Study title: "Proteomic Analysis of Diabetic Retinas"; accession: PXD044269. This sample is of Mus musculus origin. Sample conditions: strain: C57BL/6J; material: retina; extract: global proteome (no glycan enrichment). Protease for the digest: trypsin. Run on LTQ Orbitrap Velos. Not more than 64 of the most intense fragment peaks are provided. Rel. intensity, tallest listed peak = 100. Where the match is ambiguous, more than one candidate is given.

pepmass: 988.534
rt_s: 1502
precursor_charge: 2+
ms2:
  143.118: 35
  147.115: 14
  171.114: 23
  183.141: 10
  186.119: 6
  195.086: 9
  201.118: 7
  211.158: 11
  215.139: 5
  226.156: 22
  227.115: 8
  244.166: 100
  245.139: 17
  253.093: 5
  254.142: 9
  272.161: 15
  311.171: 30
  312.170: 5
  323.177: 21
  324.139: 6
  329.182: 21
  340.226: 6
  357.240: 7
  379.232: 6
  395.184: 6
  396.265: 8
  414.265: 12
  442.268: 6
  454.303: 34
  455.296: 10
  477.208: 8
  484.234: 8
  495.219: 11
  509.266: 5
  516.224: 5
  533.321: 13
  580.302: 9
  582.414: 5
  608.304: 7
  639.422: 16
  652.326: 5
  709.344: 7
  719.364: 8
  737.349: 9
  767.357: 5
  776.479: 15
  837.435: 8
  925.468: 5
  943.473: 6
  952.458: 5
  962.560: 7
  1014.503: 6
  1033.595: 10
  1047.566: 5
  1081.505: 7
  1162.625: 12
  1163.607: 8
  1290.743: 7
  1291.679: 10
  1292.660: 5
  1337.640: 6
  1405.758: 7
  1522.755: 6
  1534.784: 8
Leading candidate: GITGIEDKEAWHGKPLPK
Est. probability: 0.99
From protein: Transketolase (Tkt, P40142)
Protein positions: 247-264
Protein's organism: Mus musculus
Assigned peaks: y2 = 244.166, a2 = 143.118, y4 = 454.303, b4-H2O = 311.171, b2 = 171.114, y2-H2O = 226.156, b4 = 329.182, y6 = 639.422, y7 = 776.479, b3 = 272.161, y1 = 147.115, y10 = 1162.625, y9 = 1033.595, HG internal = 195.086, y13 = 1534.784, y8 = 962.560, y12 = 1405.758, y11 = 1290.743, b9 = 943.473, b10 = 1014.503, b14 = 1522.755, AWH internal = 395.184, b12 = 1337.640, y3-NH3 = 340.226, b5 = 442.268, b9-H2O = 925.468, WHGK internal = 509.266, IT internal = 215.139